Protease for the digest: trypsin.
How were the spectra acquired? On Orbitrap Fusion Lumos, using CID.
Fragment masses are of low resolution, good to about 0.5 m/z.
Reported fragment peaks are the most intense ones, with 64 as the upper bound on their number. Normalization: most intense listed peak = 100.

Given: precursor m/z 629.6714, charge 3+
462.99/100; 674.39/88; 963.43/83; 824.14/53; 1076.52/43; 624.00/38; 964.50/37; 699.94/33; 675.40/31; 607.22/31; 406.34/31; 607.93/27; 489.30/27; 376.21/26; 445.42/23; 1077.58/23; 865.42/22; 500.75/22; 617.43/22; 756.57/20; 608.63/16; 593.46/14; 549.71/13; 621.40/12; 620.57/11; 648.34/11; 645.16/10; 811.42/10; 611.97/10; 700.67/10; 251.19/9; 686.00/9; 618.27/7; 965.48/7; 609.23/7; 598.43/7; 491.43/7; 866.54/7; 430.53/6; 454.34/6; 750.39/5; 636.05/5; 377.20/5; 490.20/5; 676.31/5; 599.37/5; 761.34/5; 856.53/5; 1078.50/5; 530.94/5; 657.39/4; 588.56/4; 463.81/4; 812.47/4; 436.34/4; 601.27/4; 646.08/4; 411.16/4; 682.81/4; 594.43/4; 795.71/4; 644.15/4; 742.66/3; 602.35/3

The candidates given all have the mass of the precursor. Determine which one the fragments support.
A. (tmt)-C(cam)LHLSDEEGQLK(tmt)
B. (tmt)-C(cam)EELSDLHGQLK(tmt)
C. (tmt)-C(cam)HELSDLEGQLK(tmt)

Option: B; peptide: (tmt)-C(cam)EELSDLHGQLK(tmt). b and y ions with a match: 10 for A, 16 for B and 9 for C.

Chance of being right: 99%
Peak annotations: y6^2 (462.99), y4 (674.39), b6 (963.43), b7 (1076.52), p-18^3 (624.00), b6+i (964.50), b10^2 (699.94), y4+i (675.40), b8^2 (607.22), y5^2 (406.34), y2 (489.30), y1 (376.21), b7+i (1077.58), y3 (617.43), b11^2 (756.57), y9^2 (620.57), b3 (648.34), y5 (811.42), y3+i (618.27), y1+i (377.20), y2+i (490.20), b4 (761.34), y4-17 (657.39), y5+i (812.47)